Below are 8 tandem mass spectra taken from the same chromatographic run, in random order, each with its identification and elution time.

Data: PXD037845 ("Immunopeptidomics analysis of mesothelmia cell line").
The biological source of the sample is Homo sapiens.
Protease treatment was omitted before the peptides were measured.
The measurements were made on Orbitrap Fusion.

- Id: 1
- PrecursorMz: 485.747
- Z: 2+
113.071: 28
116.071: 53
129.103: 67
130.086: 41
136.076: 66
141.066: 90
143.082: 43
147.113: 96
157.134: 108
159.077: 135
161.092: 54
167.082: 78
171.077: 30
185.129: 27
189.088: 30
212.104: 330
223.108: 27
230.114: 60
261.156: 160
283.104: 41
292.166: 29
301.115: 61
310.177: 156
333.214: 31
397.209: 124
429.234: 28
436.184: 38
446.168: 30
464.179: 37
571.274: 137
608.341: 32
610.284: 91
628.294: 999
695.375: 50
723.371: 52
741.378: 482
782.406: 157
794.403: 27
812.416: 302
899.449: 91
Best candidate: ASALGSSSYK 0.99
Peak annotations:
| m/z | ion |
|---|---|
| 628.294 | y6 |
| 741.378 | y7 |
| 212.104 | b3-H2O |
| 812.416 | y8 |
| 310.177 | y2 |
| 571.274 | y5 |
| 159.077 | b2 |
| 397.209 | y3 |
| 157.134 | int(AL-CO) |
| 147.113 | y1 |
| 610.284 | y6-H2O |
| 899.449 | y9 |
| 141.066 | b2-H2O |
| 129.103 | y1-H2O |
| 136.076 | imm. Y |
| 230.114 | b3 |
| 723.371 | y7-H2O |
| 130.086 | y1-NH3 |
| 292.166 | y2-H2O |
| 185.129 | int(AL) |
| 794.403 | y8-H2O |
RT (min): 23.7

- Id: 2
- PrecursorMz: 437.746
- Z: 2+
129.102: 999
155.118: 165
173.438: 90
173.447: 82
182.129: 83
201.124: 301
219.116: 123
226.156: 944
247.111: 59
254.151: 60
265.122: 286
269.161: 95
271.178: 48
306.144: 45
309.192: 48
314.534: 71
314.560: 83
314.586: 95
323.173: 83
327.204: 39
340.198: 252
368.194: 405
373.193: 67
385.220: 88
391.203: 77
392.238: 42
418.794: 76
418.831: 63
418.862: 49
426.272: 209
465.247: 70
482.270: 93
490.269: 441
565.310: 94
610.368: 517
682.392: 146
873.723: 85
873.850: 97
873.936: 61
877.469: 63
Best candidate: KAANPKM[Oxidation]V 0.98
Peak annotations:
| m/z | ion |
|---|---|
| 610.368 | b6 |
| 490.269 | y4 |
| 368.194 | b4-NH3 |
| 201.124 | y2-CH4SO |
| 265.122 | y2 |
| 340.198 | int(NPK) |
| 426.272 | y4-CH4SO |
| 682.392 | y7-CH4SO |
| 482.270 | b5 |
| 385.220 | b4 |
| 182.129 | b2-H2O |
| 465.247 | b5-NH3 |
| 373.193 | int(PKM[Oxidation]) |
| 254.151 | b3-NH3 |
| 247.111 | y2-H2O |
| 271.178 | b3 |
RT (min): 18.8

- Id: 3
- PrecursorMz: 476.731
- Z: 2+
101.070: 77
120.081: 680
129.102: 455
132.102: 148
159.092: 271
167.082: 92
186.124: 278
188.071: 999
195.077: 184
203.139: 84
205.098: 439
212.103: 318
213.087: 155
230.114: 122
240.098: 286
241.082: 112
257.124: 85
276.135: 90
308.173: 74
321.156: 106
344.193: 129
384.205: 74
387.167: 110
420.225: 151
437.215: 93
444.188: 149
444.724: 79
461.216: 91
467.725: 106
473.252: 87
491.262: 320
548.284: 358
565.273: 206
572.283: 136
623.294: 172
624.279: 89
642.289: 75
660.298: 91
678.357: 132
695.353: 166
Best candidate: QEFGKSAW 0.99
Peak annotations:
| m/z | ion |
|---|---|
| 120.081 | imm. F |
| 205.098 | y1 |
| 548.284 | y5 |
| 491.262 | y4 |
| 240.098 | b2-H2O |
| 186.124 | int(GK) |
| 159.092 | imm. W |
| 695.353 | y6 |
| 420.225 | int(FGKS) |
| 444.188 | b4-H2O |
| 572.283 | b5-H2O |
| 344.193 | int(GKSA) |
| 230.114 | a2 |
| 241.082 | b2-NH3 |
| 387.167 | b3-H2O |
| 467.725 | parent-H2O++ |
| 660.298 | b6-NH3 |
| 276.135 | y2 |
| 473.252 | y4-H2O |
| 101.070 | a1 |
RT (min): 40.1

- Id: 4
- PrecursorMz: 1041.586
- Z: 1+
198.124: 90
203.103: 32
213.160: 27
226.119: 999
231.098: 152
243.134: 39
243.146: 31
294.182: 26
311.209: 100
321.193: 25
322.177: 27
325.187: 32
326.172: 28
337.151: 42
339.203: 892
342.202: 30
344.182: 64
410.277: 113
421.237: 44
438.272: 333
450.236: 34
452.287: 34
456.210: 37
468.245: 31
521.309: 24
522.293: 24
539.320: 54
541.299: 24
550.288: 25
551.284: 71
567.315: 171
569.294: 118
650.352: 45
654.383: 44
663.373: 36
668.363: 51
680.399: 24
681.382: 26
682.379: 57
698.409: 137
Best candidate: TEIPQIVEI 0.99
Peak annotations:
| m/z | ion |
|---|---|
| 231.098 | b2 |
| 698.409 | y6 |
| 569.294 | b5 |
| 551.284 | b5-H2O |
| 344.182 | b3 |
| 682.379 | b6 |
| 654.383 | a6 |
| 243.134 | y2-H2O |
| 203.103 | a2 |
| 342.202 | y3-H2O |
| 681.382 | y6-NH3 |
| 680.399 | y6-H2O |
| 541.299 | a5 |
RT (min): 86.1

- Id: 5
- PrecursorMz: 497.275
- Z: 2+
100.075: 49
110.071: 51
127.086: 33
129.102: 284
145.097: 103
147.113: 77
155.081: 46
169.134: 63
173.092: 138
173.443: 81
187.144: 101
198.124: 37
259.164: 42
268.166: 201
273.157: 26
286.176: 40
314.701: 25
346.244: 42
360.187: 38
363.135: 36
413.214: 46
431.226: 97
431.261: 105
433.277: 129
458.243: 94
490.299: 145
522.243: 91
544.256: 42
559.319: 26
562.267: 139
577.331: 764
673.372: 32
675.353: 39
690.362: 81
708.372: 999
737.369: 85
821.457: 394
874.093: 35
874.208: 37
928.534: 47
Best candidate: ATIMSGSKAK 0.99
Peak annotations:
| m/z | ion |
|---|---|
| 708.372 | y7 |
| 577.331 | y6 |
| 821.457 | y8 |
| 129.102 | y1-H2O |
| 268.166 | b3-H2O |
| 490.299 | y5 |
| 173.092 | b2 |
| 433.277 | y4 |
| 145.097 | a2 |
| 690.362 | y7-H2O |
| 147.113 | y1 |
| 155.081 | b2-H2O |
| 346.244 | y3 |
| 286.176 | b3 |
| 360.187 | int(SGSK) |
| 363.135 | int(MSGS) |
| 273.157 | int(GSK) |
| 559.319 | y6-H2O |
RT (min): 19.4

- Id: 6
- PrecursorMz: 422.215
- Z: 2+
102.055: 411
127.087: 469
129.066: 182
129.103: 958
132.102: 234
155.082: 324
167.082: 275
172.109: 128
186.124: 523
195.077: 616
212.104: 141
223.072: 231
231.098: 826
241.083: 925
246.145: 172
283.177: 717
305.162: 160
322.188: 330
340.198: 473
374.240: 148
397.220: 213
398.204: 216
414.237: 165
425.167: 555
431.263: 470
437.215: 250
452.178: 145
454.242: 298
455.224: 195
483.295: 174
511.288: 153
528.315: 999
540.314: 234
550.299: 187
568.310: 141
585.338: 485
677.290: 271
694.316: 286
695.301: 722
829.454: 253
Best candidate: EEGPGKNL 0.99
Peak annotations:
| m/z | ion |
|---|---|
| 528.315 | y5 |
| 241.083 | b2-H2O |
| 231.098 | a2 |
| 695.301 | b7-NH3 |
| 283.177 | int(PGK) |
| 186.124 | int(GK) |
| 585.338 | y6 |
| 340.198 | int(GPGK) |
| 431.263 | y4 |
| 127.087 | int(GP-CO) |
| 102.055 | a1 |
| 155.082 | int(GP) |
| 694.316 | b7-H2O |
| 132.102 | y1 |
| 397.220 | int(PGKN) |
| 246.145 | y2 |
| 414.237 | y4-NH3 |
| 511.288 | y5-NH3 |
| 374.240 | y3 |
| 452.178 | b5-H2O |
| 212.104 | int(GPG) |
| 568.310 | y6-NH3 |
RT (min): 22.8

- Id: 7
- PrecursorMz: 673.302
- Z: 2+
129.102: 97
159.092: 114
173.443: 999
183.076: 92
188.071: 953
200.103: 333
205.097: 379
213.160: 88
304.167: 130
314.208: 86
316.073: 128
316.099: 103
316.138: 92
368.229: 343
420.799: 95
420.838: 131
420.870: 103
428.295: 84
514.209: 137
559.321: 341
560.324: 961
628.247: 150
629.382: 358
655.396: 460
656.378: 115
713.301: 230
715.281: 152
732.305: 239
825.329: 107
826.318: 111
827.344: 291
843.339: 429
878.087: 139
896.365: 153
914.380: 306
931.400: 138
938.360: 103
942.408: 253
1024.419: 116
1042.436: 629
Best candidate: AQFDNHNSQVW 0.99
Peak annotations:
| m/z | ion |
|---|---|
| 1042.436 | b9 |
| 205.097 | y1 |
| 200.103 | b2 |
| 914.380 | b8 |
| 827.344 | b7 |
| 713.301 | b6 |
| 896.365 | b8-H2O |
| 514.209 | int(FDNH) |
| 304.167 | y2 |
| 1024.419 | b9-H2O |
| 159.092 | imm. W |
| 183.076 | b2-NH3 |
RT (min): 45.3

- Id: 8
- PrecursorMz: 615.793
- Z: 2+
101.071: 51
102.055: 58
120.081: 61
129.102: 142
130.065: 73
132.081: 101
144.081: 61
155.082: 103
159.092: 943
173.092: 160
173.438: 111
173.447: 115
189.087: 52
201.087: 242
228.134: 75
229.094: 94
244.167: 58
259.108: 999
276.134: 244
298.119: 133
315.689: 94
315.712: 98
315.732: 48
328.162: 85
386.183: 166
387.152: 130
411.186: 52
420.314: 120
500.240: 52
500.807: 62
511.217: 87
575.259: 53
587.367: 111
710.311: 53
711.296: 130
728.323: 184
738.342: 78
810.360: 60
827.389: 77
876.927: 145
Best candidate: AEGEINNVQWA 0.99
Peak annotations:
| m/z | ion |
|---|---|
| 159.092 | imm. W |
| 276.134 | y2 |
| 201.087 | b2 |
| 728.323 | b7 |
| 386.183 | y3-H2O |
| 173.092 | a2 |
| 387.152 | b4 |
| 711.296 | b7-NH3 |
| 328.162 | int(NNV) |
| 827.389 | b8 |
| 810.360 | b8-NH3 |
| 102.055 | imm. E |
| 710.311 | b7-H2O |
| 500.240 | b5 |
| 101.071 | imm. Q |
RT (min): 63.4